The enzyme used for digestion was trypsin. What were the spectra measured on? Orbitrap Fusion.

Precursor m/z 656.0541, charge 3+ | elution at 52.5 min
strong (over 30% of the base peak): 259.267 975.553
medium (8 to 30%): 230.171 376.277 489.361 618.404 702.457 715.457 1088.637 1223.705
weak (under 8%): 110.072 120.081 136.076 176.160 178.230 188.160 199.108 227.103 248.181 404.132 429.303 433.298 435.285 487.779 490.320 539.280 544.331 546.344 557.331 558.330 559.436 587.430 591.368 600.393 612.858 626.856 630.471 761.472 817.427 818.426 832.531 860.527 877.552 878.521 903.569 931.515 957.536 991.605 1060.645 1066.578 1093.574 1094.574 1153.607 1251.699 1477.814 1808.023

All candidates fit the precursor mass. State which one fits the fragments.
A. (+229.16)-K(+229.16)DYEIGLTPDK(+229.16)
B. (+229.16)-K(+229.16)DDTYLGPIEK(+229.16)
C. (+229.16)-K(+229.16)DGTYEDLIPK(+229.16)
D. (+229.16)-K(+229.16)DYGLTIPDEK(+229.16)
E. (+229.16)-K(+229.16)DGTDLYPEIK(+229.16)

Answer: E ((+229.16)-K(+229.16)DGTDLYPEIK(+229.16)). The matched b and y ions number 3 for A, 6 for B, 4 for C, 4 for D and 12 for E.

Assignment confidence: firm
Fragment assignments:
975.55: b5
715.46: y4
230.17: whole tag
376.28: y1
1088.64: b6
702.46: b2
489.36: y2
1223.71: a7
618.40: y3
1251.70: b7
136.08: imm(Y)
1060.65: a6
227.10: PE internal
878.52: y5
832.53: a4
957.54: b5-18
860.53: b4
199.11: PE-28 internal
587.43: b1
600.39: y3-18
991.61: y6
559.44: a1